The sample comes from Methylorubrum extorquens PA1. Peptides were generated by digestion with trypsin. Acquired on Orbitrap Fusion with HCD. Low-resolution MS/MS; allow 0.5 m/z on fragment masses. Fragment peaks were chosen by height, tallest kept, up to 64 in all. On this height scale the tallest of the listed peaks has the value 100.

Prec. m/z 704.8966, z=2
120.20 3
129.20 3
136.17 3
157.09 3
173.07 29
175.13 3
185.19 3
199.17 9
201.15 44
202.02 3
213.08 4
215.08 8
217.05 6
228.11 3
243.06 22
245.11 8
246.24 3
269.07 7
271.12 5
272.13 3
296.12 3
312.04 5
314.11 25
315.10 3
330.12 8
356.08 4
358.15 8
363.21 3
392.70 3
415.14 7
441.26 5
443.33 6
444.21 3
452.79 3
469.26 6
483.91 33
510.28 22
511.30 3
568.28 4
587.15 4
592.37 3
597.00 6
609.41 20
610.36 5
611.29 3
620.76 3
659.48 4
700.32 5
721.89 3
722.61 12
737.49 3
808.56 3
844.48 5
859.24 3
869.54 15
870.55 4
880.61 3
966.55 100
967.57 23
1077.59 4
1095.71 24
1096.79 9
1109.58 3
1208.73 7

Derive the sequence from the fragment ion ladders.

Precursor neutral mass is 1407.779 Da (m/z 704.8966, charge state 2+).

y series, read from the C-terminus, beginning at water plus a proton (19.018):
y1 175.13: +156.11 = R
y3 363.21: +188.08 = a gap that may be G + M, or S + T (this step gives no order)
y4 510.28: +147.07 = F
y5 609.41: +99.13 = V
y6 722.61: +113.20 = L/I
y7 869.54: +146.93 = F
y8 966.55: +97.01 = P
y9 1095.71: +129.16 = E
y10 1208.73: +113.02 = L/I
Beyond the last y ion, up to the whole peptide (MH+): 200.06 = a gap that may be A + E, or L/I + S, or T + V (this step gives no order)

b ladder from the N-terminus, baseline proton = 1.007:
b2 201.15: +200.14 = a gap that may be A + E, or L/I + S, or T + V (this step gives no order)
b3 314.11: +112.96 = L/I
b4 443.33: +129.22 = E

Partial sequence: [200.14]LEPFLVF[188.08]R. Each L may be isoleucine.

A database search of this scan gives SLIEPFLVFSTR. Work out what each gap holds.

200.14 Da is SL, whose residues add up to 200.116.
188.08 Da is ST, whose residues add up to 188.080.
Whole peptide: calculated 1407.776 Da, measured 1407.779.

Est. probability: 99%
Explained peaks: 120.20 F immonium, 157.09 y1-H2O, 173.07 a2, 175.13 y1, 201.15 b2, 314.11 b3, 363.21 y3, 443.33 b4, 483.91 y8²⁺, 510.28 y4, 511.30 y4 13C, 592.37 y5-NH3, 609.41 y5, 610.36 y5 13C, 722.61 y6, 869.54 y7, 870.55 y7 13C, 966.55 y8, 967.57 y8 13C, 1077.59 y9-H2O, 1095.71 y9, 1096.79 y9 13C, 1208.73 y10